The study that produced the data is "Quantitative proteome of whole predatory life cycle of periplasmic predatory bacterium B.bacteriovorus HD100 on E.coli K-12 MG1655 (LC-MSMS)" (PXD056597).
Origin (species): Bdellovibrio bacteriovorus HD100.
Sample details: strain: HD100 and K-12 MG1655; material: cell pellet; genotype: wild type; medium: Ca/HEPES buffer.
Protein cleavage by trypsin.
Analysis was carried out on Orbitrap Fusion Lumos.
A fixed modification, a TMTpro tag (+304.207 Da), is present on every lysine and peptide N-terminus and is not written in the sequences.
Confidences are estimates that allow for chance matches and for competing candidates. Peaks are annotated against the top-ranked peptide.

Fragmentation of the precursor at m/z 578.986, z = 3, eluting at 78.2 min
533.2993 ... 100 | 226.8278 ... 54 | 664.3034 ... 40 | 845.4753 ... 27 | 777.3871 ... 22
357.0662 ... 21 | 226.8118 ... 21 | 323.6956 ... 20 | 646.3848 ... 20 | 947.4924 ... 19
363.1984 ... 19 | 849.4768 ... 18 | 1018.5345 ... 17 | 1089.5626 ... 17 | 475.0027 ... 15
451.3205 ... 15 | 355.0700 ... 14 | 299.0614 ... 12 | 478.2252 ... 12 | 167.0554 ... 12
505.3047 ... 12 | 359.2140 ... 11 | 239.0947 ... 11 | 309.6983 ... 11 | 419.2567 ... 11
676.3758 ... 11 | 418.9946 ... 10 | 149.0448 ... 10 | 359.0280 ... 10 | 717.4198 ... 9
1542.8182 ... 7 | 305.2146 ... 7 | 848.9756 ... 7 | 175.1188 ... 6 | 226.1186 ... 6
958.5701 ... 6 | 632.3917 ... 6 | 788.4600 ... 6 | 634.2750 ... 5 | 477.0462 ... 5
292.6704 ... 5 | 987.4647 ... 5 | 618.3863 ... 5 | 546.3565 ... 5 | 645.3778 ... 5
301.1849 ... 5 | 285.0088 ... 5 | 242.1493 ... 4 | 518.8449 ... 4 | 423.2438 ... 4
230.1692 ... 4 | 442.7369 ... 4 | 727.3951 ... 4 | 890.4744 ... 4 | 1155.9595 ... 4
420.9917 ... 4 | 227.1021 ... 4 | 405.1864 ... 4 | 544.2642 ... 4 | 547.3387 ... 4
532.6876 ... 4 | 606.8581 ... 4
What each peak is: 175.1188 = y1 | 363.1984 = y3 | 478.2252 = y4 | 664.3034 = y5 | 777.3871 = y6 | 890.4744 = y7 | 947.4924 = y8 | 1018.5345 = y9 | 1089.5626 = y10 | 419.2567 = b1 | 533.2993 = b2 | 646.3848 = b3 | 717.4198 = b4 | 788.4600 = b5 | 845.4753 = b6 | 958.5701 = b7 | 1542.8182 = b12-H2O | 505.3047 = a2 | 618.3863 = a3 | 242.1493 = internal-AGL | 305.2146 = tag ion
Interpretation: NNIAAGLIWDTSR (confidence 99%)
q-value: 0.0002; From protein: Sulfatase N-terminal domain-containing protein (Bd0476, Q6MQJ0); Protein positions: 557-569; Neutral mass: 1733.936 Da